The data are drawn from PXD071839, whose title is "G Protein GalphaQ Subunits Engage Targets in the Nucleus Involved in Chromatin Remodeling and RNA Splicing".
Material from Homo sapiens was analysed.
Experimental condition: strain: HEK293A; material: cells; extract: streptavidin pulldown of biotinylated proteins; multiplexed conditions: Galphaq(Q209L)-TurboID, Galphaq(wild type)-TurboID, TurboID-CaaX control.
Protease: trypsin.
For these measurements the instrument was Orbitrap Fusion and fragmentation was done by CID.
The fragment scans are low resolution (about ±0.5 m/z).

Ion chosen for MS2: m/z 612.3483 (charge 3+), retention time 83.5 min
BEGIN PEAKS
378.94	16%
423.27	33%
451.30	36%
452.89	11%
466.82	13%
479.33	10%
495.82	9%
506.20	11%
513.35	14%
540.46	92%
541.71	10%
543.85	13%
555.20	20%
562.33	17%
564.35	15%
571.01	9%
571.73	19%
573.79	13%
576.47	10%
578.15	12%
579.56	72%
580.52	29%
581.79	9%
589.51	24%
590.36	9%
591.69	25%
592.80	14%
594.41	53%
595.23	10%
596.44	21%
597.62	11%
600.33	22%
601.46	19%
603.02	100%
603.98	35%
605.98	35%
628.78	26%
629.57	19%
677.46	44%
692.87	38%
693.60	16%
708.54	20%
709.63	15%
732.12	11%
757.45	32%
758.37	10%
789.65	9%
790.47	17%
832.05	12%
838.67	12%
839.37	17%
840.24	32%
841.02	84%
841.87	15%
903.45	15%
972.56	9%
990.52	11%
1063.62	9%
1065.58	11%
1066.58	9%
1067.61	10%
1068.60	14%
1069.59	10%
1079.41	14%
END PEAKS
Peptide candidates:
1. (tmtpro)-EQDLLSHEQK(tmtpro) - very strong
Mods: a TMTpro tag on the N-terminus and a TMTpro tag on K10; Chemical formula: C67[13C]14H133N17[15N]4O26; Monoisotopic mass: 1834.0082 Da; Precursor error: +8.1 ppm; Intensity explained: 25%; Cleavages seen: 8 of 9; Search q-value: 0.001; Observed mass: 1834.023 Da
Labelled peaks: 423.27 [y_4 2+] | 451.30 [y_1] | 466.82 [y_5 2+] | 495.82 [b_6 2+] | 562.33 [b_2] | 564.35 [b_7 2+] | 579.56 [y_2] | 580.52 [y_2 isotope] | 677.46 [b_3] | 692.87 [b_9 2+] | 708.54 [y_3] | 790.47 [b_4] | 990.52 [b_6]